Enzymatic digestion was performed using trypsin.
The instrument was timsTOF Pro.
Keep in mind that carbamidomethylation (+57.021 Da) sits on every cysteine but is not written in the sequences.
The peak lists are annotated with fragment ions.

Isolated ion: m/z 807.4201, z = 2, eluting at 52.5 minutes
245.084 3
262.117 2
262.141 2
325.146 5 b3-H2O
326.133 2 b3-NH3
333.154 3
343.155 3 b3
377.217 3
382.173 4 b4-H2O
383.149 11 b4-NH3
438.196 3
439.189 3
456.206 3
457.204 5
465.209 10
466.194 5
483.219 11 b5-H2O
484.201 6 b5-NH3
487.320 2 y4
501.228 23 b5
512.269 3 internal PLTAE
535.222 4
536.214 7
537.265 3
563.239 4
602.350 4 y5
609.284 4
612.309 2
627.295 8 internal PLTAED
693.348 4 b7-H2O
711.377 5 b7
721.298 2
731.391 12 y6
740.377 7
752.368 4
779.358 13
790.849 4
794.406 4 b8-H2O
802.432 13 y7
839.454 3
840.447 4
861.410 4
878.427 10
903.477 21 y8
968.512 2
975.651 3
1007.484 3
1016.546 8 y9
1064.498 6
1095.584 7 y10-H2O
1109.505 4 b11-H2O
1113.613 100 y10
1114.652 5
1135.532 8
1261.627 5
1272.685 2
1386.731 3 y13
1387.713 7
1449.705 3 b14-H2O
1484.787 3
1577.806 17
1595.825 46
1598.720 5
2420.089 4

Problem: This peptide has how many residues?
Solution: Number of residues: 15.

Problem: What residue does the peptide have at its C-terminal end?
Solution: Lysine (K).

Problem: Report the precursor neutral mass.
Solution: 1612.826 Da, from (m/z − 1.00728) × 2.

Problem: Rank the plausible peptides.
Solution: QVDGTPLTAEDIVQK (99%)

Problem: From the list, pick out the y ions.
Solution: y4, y5, y6, y7, y8, y9, y10 and y13.

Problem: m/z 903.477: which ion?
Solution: The ion y8 gives the peak at m/z 903.477; it corresponds to the last 8 residues (TAEDIVQK), charge 1+.

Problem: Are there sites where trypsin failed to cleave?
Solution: Count: 0.

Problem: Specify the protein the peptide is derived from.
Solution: Secretogranin-3 (A0A8L0DW85, Oncorhynchus mykiss), residues 152 to 166 (shared; other genes: 7).